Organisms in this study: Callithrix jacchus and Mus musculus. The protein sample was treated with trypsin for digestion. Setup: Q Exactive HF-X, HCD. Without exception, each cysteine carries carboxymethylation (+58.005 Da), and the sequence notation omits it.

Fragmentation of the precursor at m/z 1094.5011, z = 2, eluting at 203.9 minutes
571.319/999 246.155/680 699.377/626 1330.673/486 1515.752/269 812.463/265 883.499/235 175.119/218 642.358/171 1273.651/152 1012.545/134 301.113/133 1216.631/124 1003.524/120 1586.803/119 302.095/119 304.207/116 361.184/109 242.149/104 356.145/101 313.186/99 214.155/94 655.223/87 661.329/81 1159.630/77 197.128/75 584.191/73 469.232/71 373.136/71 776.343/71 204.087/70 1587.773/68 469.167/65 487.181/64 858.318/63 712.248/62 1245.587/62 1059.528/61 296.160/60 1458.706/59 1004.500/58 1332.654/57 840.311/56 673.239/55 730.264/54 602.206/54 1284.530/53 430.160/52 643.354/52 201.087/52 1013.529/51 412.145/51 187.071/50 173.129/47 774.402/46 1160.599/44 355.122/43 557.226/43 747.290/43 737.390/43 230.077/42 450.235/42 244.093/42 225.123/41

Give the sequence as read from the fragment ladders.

Taking the precursor at m/z 1094.5011 with its charge of 2+, we get a neutral mass of 2186.988 Da.

y series, C-terminal end first, starting from the mass of water plus a proton (19.018):
y1 175.119: +156.101 = R
y2 246.155: +71.036 = A
y3 361.184: +115.029 = D
y5 571.319: +210.135 = perhaps L/I + P (order unknown)
y6 642.358: +71.039 = A
y7 699.377: +57.019 = G
y8 812.463: +113.086 = L/I
y9 883.499: +71.036 = A
y10 1012.545: +129.046 = E
y12 1216.631: +204.086 = perhaps F + G (order unknown)
y13 1273.651: +57.020 = G
y14 1330.673: +57.022 = G
y16 1515.752: +185.079 = perhaps A + N, or G + Q (order unknown)
y17 1586.803: +71.051 = A
Taking the last y ion from MH+ leaves 601.19 = residues not identified by this step

b-ion ladder, read starting at the N-terminus, from a single proton (1.007):
b ion 302.095: +301.088 = perhaps D + W (order unknown)
b ion 373.136: +71.041 = A
b ion 430.160: +57.024 = G
b ion 487.181: +57.021 = G
b ion 602.206: +115.025 = D
b ion 673.239: +71.033 = A
b ion 730.264: +57.025 = G
b ion 858.318: +128.054 = Q

What the steps support is [301.088 Da]AGGDAGQGG[204.086 Da]EALGA[210.135 Da]DAR; they leave the rest open. I and L are not distinguished.

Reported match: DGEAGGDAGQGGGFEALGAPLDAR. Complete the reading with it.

DGE accounts for the 301.088 gap (calc. 301.091).
GF accounts for the 204.086 gap (calc. 204.090).
PL accounts for the 210.135 gap (calc. 210.137).
Peptide mass: 2186.983 Da (calculated).

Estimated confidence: confident
Interpreted peaks: {"y(5)": 571.319, "y(2)": 246.155, "y(7)": 699.377, "y(14)": 1330.673, "y(16)": 1515.752, "y(8)": 812.463, "y(9)": 883.499, "y(1)": 175.119, "y(6)": 642.358, "y(13)": 1273.651, "y(10)": 1012.545, "AGGD internal": 301.113, "y(12)": 1216.631, "y(17)": 1586.803, "b(3)": 302.095, "y(3)": 361.184, "ALG internal": 242.149, "ALGA internal": 313.186, "b(8)-H2O": 655.223, "b(7)-H2O": 584.191, "b(4)": 373.136, "b(6)-H2O": 469.167, "b(6)": 487.181, "b(10)": 858.318, "b(9)-H2O": 712.248, "b(10)-H2O": 840.311, "b(8)": 673.239, "b(9)": 730.264, "b(7)": 602.206, "b(5)": 430.160, "EA internal": 201.087, "b(5)-H2O": 412.145, "GE internal": 187.071, "b(4)-H2O": 355.122, "GGD internal": 230.077, "GDA internal": 244.093}